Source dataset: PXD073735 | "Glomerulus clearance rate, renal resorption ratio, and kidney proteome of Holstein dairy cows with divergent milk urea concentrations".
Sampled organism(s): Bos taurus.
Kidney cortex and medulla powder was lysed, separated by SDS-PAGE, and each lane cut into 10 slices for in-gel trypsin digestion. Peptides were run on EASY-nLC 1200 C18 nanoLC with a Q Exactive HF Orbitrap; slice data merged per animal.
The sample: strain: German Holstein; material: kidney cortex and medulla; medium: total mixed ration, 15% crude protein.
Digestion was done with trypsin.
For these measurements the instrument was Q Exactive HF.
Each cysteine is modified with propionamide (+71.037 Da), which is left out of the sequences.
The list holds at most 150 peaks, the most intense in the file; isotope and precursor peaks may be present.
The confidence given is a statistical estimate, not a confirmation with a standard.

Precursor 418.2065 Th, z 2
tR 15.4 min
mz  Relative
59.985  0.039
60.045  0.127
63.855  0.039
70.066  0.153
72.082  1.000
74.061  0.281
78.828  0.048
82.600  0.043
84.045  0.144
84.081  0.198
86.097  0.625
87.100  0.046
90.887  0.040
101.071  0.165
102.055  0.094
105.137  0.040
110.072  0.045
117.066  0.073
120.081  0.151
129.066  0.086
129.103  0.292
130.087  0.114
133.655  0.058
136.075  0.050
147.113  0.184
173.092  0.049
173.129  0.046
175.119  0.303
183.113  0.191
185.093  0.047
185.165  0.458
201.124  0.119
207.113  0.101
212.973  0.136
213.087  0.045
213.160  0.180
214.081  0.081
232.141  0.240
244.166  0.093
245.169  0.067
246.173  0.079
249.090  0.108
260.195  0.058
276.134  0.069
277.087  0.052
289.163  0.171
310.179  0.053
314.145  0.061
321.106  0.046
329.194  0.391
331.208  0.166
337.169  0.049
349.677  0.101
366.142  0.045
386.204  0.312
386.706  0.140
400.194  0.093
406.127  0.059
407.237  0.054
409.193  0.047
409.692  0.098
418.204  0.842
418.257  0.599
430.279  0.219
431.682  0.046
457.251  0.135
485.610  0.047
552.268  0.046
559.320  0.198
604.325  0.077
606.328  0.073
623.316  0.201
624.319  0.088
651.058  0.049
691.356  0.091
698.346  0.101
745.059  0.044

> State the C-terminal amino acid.
Arginine, written R.

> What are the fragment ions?
mz,ion
175.119,y1+
232.141,y2+
329.194,y3+
457.251,y4+
604.325,y5+
691.356,y6+
337.169,y6-H2O++
214.081,b3-H2O+
117.066,a2+
409.692,precursor-NH3++
418.204,precursor++
60.045,Imm-S
70.066,Imm-P
84.045,Imm-Q-NH3
101.071,Imm-Q
120.081,Imm-F

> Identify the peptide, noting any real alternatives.
GSSFQPGR
Confidence: 0.99
Alternative assignments: none

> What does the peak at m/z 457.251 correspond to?
m/z 457.251 = y4+; the last 4 residues (QPGR), charge 1+.